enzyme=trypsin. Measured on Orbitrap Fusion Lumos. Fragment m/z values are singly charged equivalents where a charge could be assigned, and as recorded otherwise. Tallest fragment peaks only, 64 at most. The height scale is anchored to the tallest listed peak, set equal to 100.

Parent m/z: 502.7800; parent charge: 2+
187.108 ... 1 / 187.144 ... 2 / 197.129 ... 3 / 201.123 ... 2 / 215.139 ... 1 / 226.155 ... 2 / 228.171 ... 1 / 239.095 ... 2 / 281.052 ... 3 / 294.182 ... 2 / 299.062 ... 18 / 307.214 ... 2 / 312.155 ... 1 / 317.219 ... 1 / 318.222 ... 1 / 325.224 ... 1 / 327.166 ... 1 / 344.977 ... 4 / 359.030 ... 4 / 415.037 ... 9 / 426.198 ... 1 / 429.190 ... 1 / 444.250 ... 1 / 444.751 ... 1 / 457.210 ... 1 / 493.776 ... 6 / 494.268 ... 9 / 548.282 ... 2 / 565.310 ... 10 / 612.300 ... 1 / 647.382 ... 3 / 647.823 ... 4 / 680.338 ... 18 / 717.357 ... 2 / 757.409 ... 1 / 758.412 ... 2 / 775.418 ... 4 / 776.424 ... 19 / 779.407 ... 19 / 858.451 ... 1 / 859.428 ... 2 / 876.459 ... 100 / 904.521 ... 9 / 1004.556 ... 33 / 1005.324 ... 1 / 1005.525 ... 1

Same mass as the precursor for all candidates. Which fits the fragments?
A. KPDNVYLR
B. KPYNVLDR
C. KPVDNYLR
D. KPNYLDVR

The answer is C. For the b and y ions, the match counts are 4 for A, 3 for B, 7 for C and 3 for D.

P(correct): 99%
Identified fragments:
mz,ion
197.129,internal PV
226.155,b2+
307.214,b3-H2O+
312.155,internal PVD
325.224,b3+
426.198,internal PVDN
493.776,precursor-H2O++
494.268,precursor-NH3++
548.282,y4-NH3+
565.310,y4+
680.338,y5+
717.357,b6+
779.407,y6+
858.451,y7-H2O+
859.428,y7-NH3+
876.459,y7+
1004.556,precursor+